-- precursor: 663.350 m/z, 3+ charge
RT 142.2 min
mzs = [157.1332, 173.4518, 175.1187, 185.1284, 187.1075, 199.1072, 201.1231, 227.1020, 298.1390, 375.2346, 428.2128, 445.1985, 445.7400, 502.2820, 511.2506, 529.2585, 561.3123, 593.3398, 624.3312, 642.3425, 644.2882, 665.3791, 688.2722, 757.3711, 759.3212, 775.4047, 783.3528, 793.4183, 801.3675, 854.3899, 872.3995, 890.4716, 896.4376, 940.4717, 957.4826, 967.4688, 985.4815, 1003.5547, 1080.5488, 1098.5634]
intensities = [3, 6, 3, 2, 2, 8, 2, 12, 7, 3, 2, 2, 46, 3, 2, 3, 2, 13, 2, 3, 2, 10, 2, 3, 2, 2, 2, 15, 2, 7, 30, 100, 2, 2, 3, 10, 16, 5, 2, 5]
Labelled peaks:
175.1187: y1 +R
375.2346: y3 +TV
593.3398: y5 +FA
793.4183: y7 +EA
890.4716: y8 +P
445.7400: y8 2+
1003.5547: y9 +L
502.2820: y9 2+
185.1284: b2 +LA
428.2128: b5 +GGE
529.2585: b6 +T
642.3425: b7 +L
757.3711: b8 +D
872.3995: b9 +D
985.4815: b10 +I
1098.5634: b11 +L
775.4047: y7-H2O
511.2506: b6-H2O
624.3312: b7-H2O
854.3899: b9-H2O
967.4688: b10-H2O
1080.5488: b11-H2O
157.1332: a2
957.4826: a10
199.1072: internal PE-CO
201.1231: internal TV
227.1020: internal PE
298.1390: internal PEA
Top candidate: LAGGETLDDILPEAFATVR, probability 0.99
Chemical formula: C88H142N22O30
Calculated monoisotopic mass: 1987.0262 Da
Backbone bonds with an ion: 12 of 18
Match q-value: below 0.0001
From protein: Protein translocase subunit SecA (secA, A0ABV1DBN3)
Protein positions: 52-70
Measured neutral mass: 1987.028 Da
Order not fixed by the main ion series: L1-A2, G3-E5, E13-A14, F15-A16, T17-V18

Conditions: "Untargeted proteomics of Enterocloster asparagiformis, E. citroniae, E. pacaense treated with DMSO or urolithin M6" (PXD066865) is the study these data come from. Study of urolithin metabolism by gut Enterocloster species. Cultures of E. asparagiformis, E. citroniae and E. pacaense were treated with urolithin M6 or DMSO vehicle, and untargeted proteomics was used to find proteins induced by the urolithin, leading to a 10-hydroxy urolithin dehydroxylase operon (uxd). Experimental condition: material: cell lysate; treatment: vehicle (DMSO); time: 4 h. Digestion protease: trypsin. The experiment used Orbitrap Fusion as its mass spectrometer.